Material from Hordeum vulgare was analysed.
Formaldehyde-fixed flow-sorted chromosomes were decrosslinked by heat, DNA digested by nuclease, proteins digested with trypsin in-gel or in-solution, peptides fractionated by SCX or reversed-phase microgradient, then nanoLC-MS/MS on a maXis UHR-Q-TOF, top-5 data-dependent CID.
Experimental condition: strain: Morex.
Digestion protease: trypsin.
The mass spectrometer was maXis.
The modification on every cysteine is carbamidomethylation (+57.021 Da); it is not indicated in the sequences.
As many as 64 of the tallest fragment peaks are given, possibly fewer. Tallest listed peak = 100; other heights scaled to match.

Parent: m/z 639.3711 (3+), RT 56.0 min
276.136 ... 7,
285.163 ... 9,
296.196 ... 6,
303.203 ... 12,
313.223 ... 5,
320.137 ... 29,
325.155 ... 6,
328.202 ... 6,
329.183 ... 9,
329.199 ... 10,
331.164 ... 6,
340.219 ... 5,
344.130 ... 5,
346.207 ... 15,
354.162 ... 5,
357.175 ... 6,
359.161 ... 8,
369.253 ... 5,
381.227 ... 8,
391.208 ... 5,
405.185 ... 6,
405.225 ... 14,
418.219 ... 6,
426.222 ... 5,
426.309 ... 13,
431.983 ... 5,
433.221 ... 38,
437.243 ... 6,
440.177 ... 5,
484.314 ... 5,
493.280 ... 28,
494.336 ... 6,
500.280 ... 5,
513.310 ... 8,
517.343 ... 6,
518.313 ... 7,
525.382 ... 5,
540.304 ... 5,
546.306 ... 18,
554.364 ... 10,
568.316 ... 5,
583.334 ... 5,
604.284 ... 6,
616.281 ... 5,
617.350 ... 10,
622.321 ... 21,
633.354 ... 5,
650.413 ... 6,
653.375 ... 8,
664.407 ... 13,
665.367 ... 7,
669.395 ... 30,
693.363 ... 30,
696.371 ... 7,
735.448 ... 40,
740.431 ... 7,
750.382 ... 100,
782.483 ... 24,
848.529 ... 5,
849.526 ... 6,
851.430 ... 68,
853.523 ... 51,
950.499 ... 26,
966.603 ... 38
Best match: KALLQDIAIVTGAEFQAK
Reliability: secure, 99%
Precursor error: +7.1 ppm
Backbone bonds with an ion: 13 of 17
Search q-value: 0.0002
Organism: Hordeum vulgare
Neutral mass: 1915.091 Da
Fragment ions:
276.136 ... 7 "int(FQ)",
285.163 ... 9 "n/a",
296.196 ... 6 "b3-NH3",
303.203 ... 12 "n/a",
313.223 ... 5 "b3",
320.137 ... 29 "n/a",
325.155 ... 6 "n/a",
328.202 ... 6 "n/a",
329.183 ... 9 "y3-NH3",
329.199 ... 10 "n/a",
331.164 ... 6 "n/a",
340.219 ... 5 "n/a",
344.130 ... 5 "n/a",
346.207 ... 15 "y3",
354.162 ... 5 "n/a",
357.175 ... 6 "n/a",
359.161 ... 8 "n/a",
369.253 ... 5 "n/a",
381.227 ... 8 "n/a",
391.208 ... 5 "n/a",
405.185 ... 6 "n/a",
405.225 ... 14 "n/a",
418.219 ... 6 "n/a",
426.222 ... 5 "y8++",
426.309 ... 13 "b4",
431.983 ... 5 "n/a",
433.221 ... 38 "n/a",
437.243 ... 6 "n/a",
440.177 ... 5 "n/a",
484.314 ... 5 "n/a",
493.280 ... 28 "y4",
494.336 ... 6 "n/a",
500.280 ... 5 "n/a",
513.310 ... 8 "n/a",
517.343 ... 6 "n/a",
518.313 ... 7 "n/a",
525.382 ... 5 "n/a",
540.304 ... 5 "n/a",
546.306 ... 18 "n/a",
554.364 ... 10 "b5",
568.316 ... 5 "n/a",
583.334 ... 5 "n/a",
604.284 ... 6 "n/a",
616.281 ... 5 "n/a",
617.350 ... 10 "n/a",
622.321 ... 21 "y5",
633.354 ... 5 "precursor-H2O+++",
650.413 ... 6 "n/a",
653.375 ... 8 "n/a",
664.407 ... 13 "n/a",
665.367 ... 7 "n/a",
669.395 ... 30 "b6",
693.363 ... 30 "y6",
696.371 ... 7 "n/a",
735.448 ... 40 "n/a",
740.431 ... 7 "n/a",
750.382 ... 100 "y7",
782.483 ... 24 "b7",
848.529 ... 5 "n/a",
849.526 ... 6 "n/a",
851.430 ... 68 "y8",
853.523 ... 51 "b8",
950.499 ... 26 "y9",
966.603 ... 38 "b9"